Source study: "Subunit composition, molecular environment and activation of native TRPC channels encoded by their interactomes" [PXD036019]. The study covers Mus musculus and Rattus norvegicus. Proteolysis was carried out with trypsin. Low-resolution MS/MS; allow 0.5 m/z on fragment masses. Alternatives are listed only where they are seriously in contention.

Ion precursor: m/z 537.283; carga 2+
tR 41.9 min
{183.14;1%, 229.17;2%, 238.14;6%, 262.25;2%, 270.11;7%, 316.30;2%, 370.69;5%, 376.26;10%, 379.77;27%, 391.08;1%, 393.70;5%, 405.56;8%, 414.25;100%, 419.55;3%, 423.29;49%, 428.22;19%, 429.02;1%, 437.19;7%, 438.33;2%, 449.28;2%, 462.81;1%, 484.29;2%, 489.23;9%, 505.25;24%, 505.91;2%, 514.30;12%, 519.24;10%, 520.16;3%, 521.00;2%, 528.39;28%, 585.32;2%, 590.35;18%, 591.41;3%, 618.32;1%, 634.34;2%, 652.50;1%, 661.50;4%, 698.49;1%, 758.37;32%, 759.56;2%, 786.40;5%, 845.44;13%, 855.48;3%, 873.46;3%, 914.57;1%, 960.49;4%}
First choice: LN[+0.9840]SPATLNSR (99%)
Mods: deamidation on N2
Elemental formula: C44H76N14O17
Calculated monoisotopic mass: 1072.5513 Da
Bonds covered: 7 of 9
Neutral mass: 1072.551 Da
Annotated peaks: 414.25 -> y8-H2O++ | 423.29 -> y8++ | 758.37 -> y7 | 528.39 -> precursor-H2O++ | 379.77 -> y7++ | 590.35 -> y5 | 845.44 -> y8 | 376.26 -> y3 | 489.23 -> y4 | 370.69 -> y7-H2O++ | 960.49 -> y9 | 661.50 -> y6 | 591.41 -> y5 13C | 759.56 -> y7 13C